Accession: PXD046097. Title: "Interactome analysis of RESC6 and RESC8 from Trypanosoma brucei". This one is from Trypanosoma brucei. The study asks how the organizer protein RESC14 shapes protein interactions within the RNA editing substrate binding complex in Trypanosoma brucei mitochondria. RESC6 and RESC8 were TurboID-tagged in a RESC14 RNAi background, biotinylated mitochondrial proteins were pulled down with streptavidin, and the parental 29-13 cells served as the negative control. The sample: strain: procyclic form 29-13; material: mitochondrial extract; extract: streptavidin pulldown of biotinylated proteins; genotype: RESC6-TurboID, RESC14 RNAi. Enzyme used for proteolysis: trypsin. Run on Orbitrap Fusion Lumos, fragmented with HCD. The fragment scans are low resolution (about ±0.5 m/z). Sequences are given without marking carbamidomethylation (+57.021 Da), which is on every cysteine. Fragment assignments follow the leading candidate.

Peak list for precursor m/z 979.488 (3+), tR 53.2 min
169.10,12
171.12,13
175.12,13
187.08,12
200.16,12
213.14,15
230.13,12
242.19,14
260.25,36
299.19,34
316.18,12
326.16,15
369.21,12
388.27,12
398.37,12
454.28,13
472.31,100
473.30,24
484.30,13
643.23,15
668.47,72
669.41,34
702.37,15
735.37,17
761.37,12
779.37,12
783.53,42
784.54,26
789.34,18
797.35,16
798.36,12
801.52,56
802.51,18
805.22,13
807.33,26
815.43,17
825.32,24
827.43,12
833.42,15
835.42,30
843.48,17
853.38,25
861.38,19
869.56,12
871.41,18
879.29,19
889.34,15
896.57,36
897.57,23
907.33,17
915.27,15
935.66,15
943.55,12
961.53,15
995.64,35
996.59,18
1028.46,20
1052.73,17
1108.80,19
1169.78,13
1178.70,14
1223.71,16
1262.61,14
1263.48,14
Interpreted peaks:
mz,ion
171.12,b2-H2O
260.25,y2
299.19,b3-H2O
388.27,b4
454.28,y4-H2O
472.31,y4
473.30,y4 iso1
668.47,y6
669.41,y6 iso1
702.37,b7
735.37,b15++
783.53,y7
784.54,y7 iso1
801.52,b8
802.51,b8 iso1
896.57,y8
897.57,y8 iso1
915.27,b18++
995.64,y9
996.59,y9 iso1
1108.80,y10
1169.78,b12
1223.71,y11
Best match: STQAGEKVPEAADNADEDIVIDPVPDLK
Match probability: 0.99
Could also be: none
Chemical formula: C125H202N32O49
Intensity explained: 52%
Backbone bonds with an ion: 13 of 27
Organism: Trypanosoma brucei
Neutral mass: 2935.442 Da
Order not shown by the fragments: S1-A4, G5-K7, P9-A12, D13-A15, D16-E17, P23-V24, P25-D26, L27-K28